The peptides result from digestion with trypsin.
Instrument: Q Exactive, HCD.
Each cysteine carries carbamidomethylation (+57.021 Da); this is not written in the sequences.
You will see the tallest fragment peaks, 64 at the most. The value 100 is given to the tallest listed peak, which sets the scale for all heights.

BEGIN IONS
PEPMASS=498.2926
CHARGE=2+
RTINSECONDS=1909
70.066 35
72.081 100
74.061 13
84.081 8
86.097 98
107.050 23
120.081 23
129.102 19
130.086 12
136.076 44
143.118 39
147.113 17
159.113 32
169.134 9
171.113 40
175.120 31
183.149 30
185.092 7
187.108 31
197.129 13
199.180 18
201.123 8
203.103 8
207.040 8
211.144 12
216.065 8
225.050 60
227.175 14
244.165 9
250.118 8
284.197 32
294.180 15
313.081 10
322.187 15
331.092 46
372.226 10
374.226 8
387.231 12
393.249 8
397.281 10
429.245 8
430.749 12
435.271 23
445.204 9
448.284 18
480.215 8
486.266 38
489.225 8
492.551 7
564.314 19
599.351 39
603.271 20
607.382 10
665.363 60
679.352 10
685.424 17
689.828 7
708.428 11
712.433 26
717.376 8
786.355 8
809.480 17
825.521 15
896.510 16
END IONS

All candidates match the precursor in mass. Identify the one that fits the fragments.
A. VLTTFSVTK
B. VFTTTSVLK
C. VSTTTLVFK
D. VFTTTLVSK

Best fit: C

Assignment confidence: 0.99
Peak identities: {"147.113": "y1", "294.180": "y2", "393.249": "y3", "607.382": "y5", "708.428": "y6", "809.480": "y7", "896.510": "y8", "187.108": "b2", "129.102": "y1-H2O", "130.086": "y1-NH3", "159.113": "a2", "72.081": "imm(V)", "74.061": "imm(T)", "84.081": "imm(K-NH3)", "86.097": "imm(L/I)", "120.081": "imm(F)"}